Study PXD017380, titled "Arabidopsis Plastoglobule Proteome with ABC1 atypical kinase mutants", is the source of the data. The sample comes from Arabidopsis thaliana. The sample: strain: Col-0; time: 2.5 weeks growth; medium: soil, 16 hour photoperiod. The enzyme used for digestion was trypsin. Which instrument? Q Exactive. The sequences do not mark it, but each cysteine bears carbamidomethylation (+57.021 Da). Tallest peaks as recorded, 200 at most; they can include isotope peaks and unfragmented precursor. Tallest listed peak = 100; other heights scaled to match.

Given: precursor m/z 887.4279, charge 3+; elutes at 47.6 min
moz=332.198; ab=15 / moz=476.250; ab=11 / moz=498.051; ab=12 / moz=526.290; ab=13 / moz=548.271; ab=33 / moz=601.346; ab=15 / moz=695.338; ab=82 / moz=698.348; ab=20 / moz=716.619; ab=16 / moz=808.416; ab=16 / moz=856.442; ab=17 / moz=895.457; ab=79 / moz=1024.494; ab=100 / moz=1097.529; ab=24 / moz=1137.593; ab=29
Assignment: VYVGNLSWGVDDM[Oxidation]ALESLFSEQGK
Confidence: fairly confident, 90%
Other contenders: -
Modified residues: oxidation on M13
Share of listed intensity explained: 74%
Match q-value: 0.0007
Observed mass: 2659.262 Da
Stretches of unproven order: V1-A14, S20-E21, Q22-K24
Peak identities: 332.198 y3, 548.271 y5, 695.338 y6, 808.416 y7, 895.457 y8, 1024.494 y9, 1137.593 y10